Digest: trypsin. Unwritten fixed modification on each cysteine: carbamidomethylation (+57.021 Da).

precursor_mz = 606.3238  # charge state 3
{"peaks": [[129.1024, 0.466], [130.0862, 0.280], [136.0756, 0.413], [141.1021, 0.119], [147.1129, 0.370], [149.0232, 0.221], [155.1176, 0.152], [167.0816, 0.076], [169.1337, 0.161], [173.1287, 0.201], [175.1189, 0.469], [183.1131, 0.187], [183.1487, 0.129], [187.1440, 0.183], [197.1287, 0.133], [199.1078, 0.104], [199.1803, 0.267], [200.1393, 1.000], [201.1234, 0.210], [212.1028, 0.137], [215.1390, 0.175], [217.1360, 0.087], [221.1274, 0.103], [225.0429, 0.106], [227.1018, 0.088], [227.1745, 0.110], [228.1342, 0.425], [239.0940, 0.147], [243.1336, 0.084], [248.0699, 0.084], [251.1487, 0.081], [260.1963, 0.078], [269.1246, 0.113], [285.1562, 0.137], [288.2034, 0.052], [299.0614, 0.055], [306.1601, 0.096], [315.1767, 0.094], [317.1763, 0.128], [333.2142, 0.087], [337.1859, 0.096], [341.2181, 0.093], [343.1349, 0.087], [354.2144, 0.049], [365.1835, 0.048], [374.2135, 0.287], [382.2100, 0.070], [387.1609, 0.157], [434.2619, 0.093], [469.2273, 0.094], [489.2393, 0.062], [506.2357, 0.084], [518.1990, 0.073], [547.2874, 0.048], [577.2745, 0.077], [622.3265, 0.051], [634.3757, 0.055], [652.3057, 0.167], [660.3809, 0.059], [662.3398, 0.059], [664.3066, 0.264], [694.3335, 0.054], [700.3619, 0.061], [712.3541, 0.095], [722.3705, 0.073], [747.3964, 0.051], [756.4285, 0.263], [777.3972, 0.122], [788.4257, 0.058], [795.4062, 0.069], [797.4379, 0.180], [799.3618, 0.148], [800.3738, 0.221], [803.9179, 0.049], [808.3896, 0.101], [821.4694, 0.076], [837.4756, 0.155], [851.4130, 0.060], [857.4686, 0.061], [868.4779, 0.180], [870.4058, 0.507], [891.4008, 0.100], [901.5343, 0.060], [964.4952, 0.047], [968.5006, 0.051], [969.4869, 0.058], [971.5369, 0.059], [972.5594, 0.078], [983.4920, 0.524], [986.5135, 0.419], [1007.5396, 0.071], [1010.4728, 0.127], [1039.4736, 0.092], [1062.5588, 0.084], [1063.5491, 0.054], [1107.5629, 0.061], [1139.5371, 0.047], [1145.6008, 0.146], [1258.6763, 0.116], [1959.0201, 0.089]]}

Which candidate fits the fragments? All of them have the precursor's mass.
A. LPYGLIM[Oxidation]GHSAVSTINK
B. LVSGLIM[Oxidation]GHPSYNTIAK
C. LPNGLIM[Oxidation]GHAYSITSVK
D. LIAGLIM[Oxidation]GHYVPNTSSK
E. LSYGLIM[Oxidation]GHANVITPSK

The answer is C. Series b and y, matched ions: 4 for A, 1 for B, 9 for C, 2 for D and 2 for E.

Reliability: high
Peaks accounted for:
147.1129,y1
333.2142,y3
434.2619,y4
634.3757,y6
797.4379,y7
868.4779,y8
1062.5588,y10
803.9179,y15++
382.2100,b4
129.1024,y1-H2O
130.0862,y1-NH3
1145.6008,y11-CH4SO
1258.6763,y12-CH4SO
365.1835,b4-NH3
795.4062,b8-NH3
777.3972,b15-H2O++
183.1487,a2
354.2144,a4
136.0756,Y immonium
Probably mixed in: TFDREGQGFISAAEMR, charge 3, m/z 605.62; its peaks: y1 175.1189, y2 306.1601, y4 506.2357, y5 577.2745, y6 664.3066, b8 891.4008